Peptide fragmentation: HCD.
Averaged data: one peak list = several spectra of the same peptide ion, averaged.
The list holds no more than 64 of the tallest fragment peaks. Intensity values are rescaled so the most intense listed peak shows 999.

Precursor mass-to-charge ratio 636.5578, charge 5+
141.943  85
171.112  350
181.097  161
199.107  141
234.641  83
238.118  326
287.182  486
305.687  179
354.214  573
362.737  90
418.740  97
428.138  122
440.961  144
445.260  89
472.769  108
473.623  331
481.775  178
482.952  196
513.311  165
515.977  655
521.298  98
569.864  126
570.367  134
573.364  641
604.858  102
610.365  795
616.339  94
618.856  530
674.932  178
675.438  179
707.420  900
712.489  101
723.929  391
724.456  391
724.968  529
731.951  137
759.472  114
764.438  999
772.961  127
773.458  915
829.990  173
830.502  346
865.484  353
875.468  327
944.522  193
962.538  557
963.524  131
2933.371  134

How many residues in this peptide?
It has 25 residues.

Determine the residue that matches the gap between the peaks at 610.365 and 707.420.
The spacing of 97.055 matches proline (P), whose residue mass is 97.053.

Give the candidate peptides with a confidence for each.
1. [+144.1021]-SK[+144.1021]S[+79.9663]PPK[+144.1021]VPIVIQDDSLPTGPPPQIR: 0.90
2. [+144.1021]-S[+79.9663]K[+144.1021]SPPK[+144.1021]VPIVIQDDSLPTGPPPQIR: 0.10
The doubt is over which residue is modified.

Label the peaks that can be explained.
y4 = 513.31, y5 +P = 610.37, y5++ = 305.69, y6 +P = 707.42, y6++ = 354.21, y7 +G = 764.44, y8 +T = 865.48, y9 +P = 962.54, y9++ = 481.78, b7++ = 618.86, b8+++ +P = 445.26, b9++ +I = 723.93, b9+++ = 482.95, b10++ +V = 773.46, b10+++ = 515.98, b11++ +I = 829.99, y9-H2O = 944.52, y9-H2O++ = 472.77, y18-NH3++ = 963.52, b3-H3PO4 = 573.36, b3-H3PO4++ = 287.18, b7-H3PO4++ = 569.86, b9-H3PO4++ = 674.93, int PT-CO = 171.11, int PT-H2O = 181.10, int PT = 199.11, b7-H3PO4++ isotope = 570.37, b9-H3PO4++ isotope = 675.44

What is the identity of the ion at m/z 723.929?
The ion b9++ accounts for m/z 723.929: the first 9 residues (SKSPPKVPI), charge 2+.

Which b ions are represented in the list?
b7, b8, b9, b10 and b11.

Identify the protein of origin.
SUZ RNA-binding domain-containing (Szrd1, Q6NXN1), residues 37 to 61.

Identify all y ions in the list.
y4, y5, y6, y7, y8 and y9.